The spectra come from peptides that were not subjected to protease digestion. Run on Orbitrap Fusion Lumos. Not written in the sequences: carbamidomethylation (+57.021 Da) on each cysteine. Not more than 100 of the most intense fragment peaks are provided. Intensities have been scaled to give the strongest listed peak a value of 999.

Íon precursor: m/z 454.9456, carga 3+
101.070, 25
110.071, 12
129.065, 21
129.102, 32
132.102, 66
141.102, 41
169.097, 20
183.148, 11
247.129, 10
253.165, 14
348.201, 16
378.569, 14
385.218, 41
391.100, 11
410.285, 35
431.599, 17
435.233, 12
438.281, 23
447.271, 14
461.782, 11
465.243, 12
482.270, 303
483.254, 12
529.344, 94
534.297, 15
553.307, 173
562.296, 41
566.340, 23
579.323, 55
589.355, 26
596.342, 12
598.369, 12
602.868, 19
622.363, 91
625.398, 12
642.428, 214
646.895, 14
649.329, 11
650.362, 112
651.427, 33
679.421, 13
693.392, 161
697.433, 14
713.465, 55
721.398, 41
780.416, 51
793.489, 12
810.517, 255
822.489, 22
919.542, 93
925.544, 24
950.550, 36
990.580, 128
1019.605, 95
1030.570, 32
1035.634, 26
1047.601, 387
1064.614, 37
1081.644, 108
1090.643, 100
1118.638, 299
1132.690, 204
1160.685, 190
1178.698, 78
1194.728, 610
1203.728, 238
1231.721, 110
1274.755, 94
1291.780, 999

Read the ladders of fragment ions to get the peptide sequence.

Precursor (3+) at m/z 454.9456: neutral mass 1361.815 Da.

y-ion ladder, read starting at the C-terminus, from H2O plus a proton (19.018):
y1 132.102: +113.084 = L/I
y? 529.344: +397.242 = unidentified residues
y? 642.428: +113.084 = L/I
y? 713.465: +71.037 = A
y? 810.517: +97.052 = P
y? 925.544: +115.027 = D
y? 1081.644: +156.100 = R
y? 1194.728: +113.084 = L/I
y? 1291.780: +97.052 = P
The whole peptide (MH+) lies 71.04 above the last y ion, matching A

b series, N-terminal residue first, counted from a proton (1.007):
b2 169.097: +168.090 = possibly A + P (order not shown)
b4 438.281: +269.184 = possibly L/I + R (order not shown)
b5 553.307: +115.026 = D
b6 650.362: +97.055 = P
b7 721.398: +71.036 = A
b9 990.580: +269.182 = possibly L/I + R (order not shown)
b10 1118.638: +128.058 = Q
b11 1231.721: +113.083 = L/I
Going from the last b ion to the whole peptide (MH+ minus water): 113.09 = L/I

Between the cleavages of b 990.580 and y 529.344, by the precursor mass: 156.09 = R

So the match is APLRDPALRQLL, and its mass works out to 1361.814 Da. The ladders do not distinguish L from I.

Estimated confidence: 0.99
Fragment annotation: [(132.102, "y1"), (529.344, "y4"), (642.428, "y5"), (713.465, "y6"), (810.517, "y7"), (925.544, "y8"), (1081.644, "y9"), (1194.728, "y10"), (1291.780, "y11"), (169.097, "b2"), (438.281, "b4"), (553.307, "b5"), (650.362, "b6"), (721.398, "b7"), (990.580, "b9"), (1118.638, "b10"), (1231.721, "b11"), (625.398, "y5-NH3"), (793.489, "y7-NH3"), (1064.614, "y9-NH3"), (589.355, "y10-NH3^2"), (1274.755, "y11-NH3"), (141.102, "a2"), (410.285, "a4"), (622.363, "a6"), (1090.643, "a10"), (1203.728, "a11"), (385.218, "int(LRD)"), (482.270, "int(PLRD)"), (566.340, "int(PALRQ)"), (579.323, "int(PLRDP)"), (679.421, "int(PALRQL)"), (101.070, "imm. Q")]